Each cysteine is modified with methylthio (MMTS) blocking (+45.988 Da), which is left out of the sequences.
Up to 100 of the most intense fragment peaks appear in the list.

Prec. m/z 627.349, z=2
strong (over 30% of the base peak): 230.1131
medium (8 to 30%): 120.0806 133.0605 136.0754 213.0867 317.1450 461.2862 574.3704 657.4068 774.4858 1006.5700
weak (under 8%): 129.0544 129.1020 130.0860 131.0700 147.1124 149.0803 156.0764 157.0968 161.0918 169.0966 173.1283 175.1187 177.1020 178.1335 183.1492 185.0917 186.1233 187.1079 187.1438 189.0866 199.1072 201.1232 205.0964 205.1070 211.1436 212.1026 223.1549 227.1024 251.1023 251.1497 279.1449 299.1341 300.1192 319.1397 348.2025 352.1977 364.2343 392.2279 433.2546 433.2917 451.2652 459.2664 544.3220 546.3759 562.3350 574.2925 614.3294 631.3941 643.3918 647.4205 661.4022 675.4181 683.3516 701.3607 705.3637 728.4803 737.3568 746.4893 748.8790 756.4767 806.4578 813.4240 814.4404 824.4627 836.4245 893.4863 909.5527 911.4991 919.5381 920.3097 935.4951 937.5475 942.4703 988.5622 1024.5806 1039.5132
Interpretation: IPIHLTVYSPN
Probability: 0.98
Calculated monoisotopic mass: 1252.6816 Da; Bonds covered: 8 of 10; Observed mass: 1252.683 Da; Cleavage: one end was not made by the enzyme; Order not fixed by the main ion series: I1-P2, I3-H4
Marked peaks:
| m/z | ion |
|---|---|
| 230.1131 | y2 |
| 213.0867 | y2-NH3 |
| 461.2862 | b4 |
| 317.1450 | y3 |
| 133.0605 | y1 |
| 136.0754 | Imm-Y |
| 574.3704 | b5 |
| 1006.5700 | b9-H2O |
| 657.4068 | b6-H2O |
| 774.4858 | b7 |
| 756.4767 | b7-H2O |
| 675.4181 | b6 |
| 185.0917 | SP internal |
| 251.1497 | IH internal |
| 348.2025 | PIH internal |
| 433.2917 | a4 |
| 1024.5806 | b9 |
| 937.5475 | b8 |
| 157.0968 | SP-CO internal |
| 661.4022 | PIHLTV internal |
| 546.3759 | a5 |
| 562.3350 | PIHLT internal |
| 211.1436 | b2 |
| 451.2652 | HLTV internal |
| 183.1492 | a2 |
| 746.4893 | a7 |
| 201.1232 | TV internal |
| 212.1026 | y2-H2O |
| 352.1977 | HLT internal |
| 300.1192 | y3-NH3 |
| 909.5527 | a8 |
| 223.1549 | IH-CO internal |
| 299.1341 | y3-H2O |
| 364.2343 | IHL internal |
| 251.1023 | YS internal |
| 919.5381 | b8-H2O |
| 173.1283 | TV-CO internal |
| 647.4205 | a6 |

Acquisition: Derived from Marchantia polymorpha. Protein cleavage by trypsin. MS2 spectra: HCD, acquired on Orbitrap Exploris 480.